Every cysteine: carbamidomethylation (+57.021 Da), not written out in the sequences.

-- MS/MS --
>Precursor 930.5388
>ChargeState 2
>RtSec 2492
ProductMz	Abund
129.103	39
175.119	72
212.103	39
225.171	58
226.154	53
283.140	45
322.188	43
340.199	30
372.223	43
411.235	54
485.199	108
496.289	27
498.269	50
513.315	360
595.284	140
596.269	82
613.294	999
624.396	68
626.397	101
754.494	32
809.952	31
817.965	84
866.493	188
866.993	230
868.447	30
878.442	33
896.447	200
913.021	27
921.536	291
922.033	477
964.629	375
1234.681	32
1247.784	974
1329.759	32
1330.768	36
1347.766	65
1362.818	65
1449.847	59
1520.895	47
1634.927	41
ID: KPNASDPSVPLKIPLQR
Confidence in the match: confident
Modifications: none
Molecular formula: C83H142N24O24
Calculated mass: 1859.0629 Da
Explained intensity: 97%
Cleavages seen: 11 of 16
Source protein: Mitochondrial genome maintenance exonuclease 1 (MGME1, Q9BQP7)
Location: 111-127
Protein's organism: Homo sapiens
Residues the ladder does not order: P7-V9, P10-L11, P14-Q16
Explained peaks: 175.119 = y1, 513.315 = y4, 626.397 = y5, 754.494 = y6, 964.629 = y8, 1247.784 = y11, 624.396 = y11^2+, 1362.818 = y12, 1449.847 = y13, 1520.895 = y14, 1634.927 = y15, 817.965 = y15^2+, 866.493 = y16^2+, 226.154 = b2, 340.199 = b3, 411.235 = b4, 498.269 = b5, 613.294 = b6, 896.447 = b9, 1234.681 = b12, 1347.766 = b13, 496.289 = y4-17, 322.188 = b3-18, 595.284 = b6-18, 596.269 = b6-17, 878.442 = b9-18, 1329.759 = b13-18, 868.447 = a9, 921.536 = p-18^2+, 922.033 = p-17^2+, 212.103 = internal PN, 283.140 = internal PNA, 485.199 = internal PNASD, 866.993 = y16^2+ M+1, 1330.768 = b13-18 M+1

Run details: Derived from Homo sapiens. How were the ions fragmented? By HCD.